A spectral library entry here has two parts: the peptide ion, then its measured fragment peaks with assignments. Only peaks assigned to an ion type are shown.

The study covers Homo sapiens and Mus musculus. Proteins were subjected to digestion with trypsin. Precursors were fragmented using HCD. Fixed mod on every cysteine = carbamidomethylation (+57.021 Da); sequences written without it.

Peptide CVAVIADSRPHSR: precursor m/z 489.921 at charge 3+
112.0871  14 <Imm-R-NH3>
133.0432  121 <a1>
143.1179  58 <internal VA-CO>
171.1129  48 <internal VA>
175.1191  66 <y1>
232.1115  833 <a2>
244.1410  13 <y2-H2O>
260.1065  194 <b2>
262.1516  12 <y2>
284.1964  23 <internal AVI>
300.1552  11 <internal IAD>
313.1331  11 <b3-H2O>
331.1435  140 <b3>
361.1970  14 <y6-H2O++>
370.2014  563 <y6++>
427.7160  21 <y7++>
430.2104  23 <b4>
454.7219  14 <y8-NH3++>
463.2336  89 <y8++>
478.2513  10 <y4-H2O>
483.9198  17 <precursor-H2O+++>
484.2516  21 <precursor-H2O+++ iso1>
496.2629  92 <y4>
511.2621  29 <y9-NH3++>
519.7761  267 <y9++>
569.3104  237 <y10++>
595.8259  39 <y11-H2O++>
596.3200  61 <b6-H2O>
604.8286  1000 <y11++>
654.3624  77 <y12++>
722.3659  20 <y6-NH3>
837.3961  26 <y7-NH3>
908.4364  51 <y8-NH3>
1021.5212  22 <y9-NH3>
Estimated confidence: very high

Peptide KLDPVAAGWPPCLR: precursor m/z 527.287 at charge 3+
159.0920  1000 <Imm-W>
169.1340  28 <internal PV-CO>
175.1194  137 <y1>
197.1291  101 <internal PV>
201.1243  211 <internal LD-CO>
216.1134  43 <internal GW-CO>
229.1182  113 <internal LD>
244.1094  24 <internal GW>
258.0897  77 <internal PC>
268.1652  82 <b5-H2O++>
273.1472  44 <y4++>
312.1542  33 <internal DPV>
321.6742  448 <y5++>
339.2038  45 <b3-H2O>
357.2137  88 <b3>
383.1915  34 <internal DPVA>
448.2322  24 <y3>
536.3143  29 <b5-NH3>
545.2861  638 <y4>
553.3370  37 <b5>
582.3041  43 <internal PVAAGW>
624.3694  104 <b6>
625.3097  34 <y5-NH3>
642.3386  698 <y5>
752.4315  216 <b8>
938.5139  39 <b9>
Estimated confidence: very high

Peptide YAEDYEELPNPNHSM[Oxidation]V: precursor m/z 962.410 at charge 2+
102.0556  79 <Imm-E>
110.0716  68 <Imm-H>
136.0759  620 <Imm-Y>
201.0873  103 <internal AE>
207.1131  406 <a2>
217.0980  61 <b2-H2O>
235.1079  453 <b2>
245.0769  82 <internal ED>
251.1028  85 <internal DY-CO>
259.0929  106 <internal EE>
279.0980  77 <internal DY>
293.1133  162 <internal YE>
316.1143  169 <internal AED>
346.1396  69 <b3-H2O>
349.1620  72 <internal PNH>
364.1499  145 <b3>
390.1326  83 <internal EDY-H2O>
408.1409  154 <internal EDY>
422.1563  117 <internal YEE>
479.1775  305 <b4>
489.2134  192 <y4>
537.1821  127 <internal EDYE>
560.2596  145 <internal PNPNH>
614.2452  116 <a5>
636.3096  164 <y6-CH4SO>
642.2394  68 <b5>
647.2893  71 <internal PNPNHS>
682.3031  73 <y6-H2O>
683.2864  103 <y6-NH3>
700.3091  610 <y6>
771.2817  78 <b6>
814.3480  99 <y7>
847.4056  331 <y8-CH4SO>
893.3915  58 <y8-H2O>
894.3837  148 <y8-NH3>
900.3250  103 <b7>
911.4045  1000 <y8>
960.4907  94 <y9-CH4SO>
1024.4900  206 <y9>
1153.5333  99 <y10>
1282.5769  101 <y11>
Estimated confidence: very high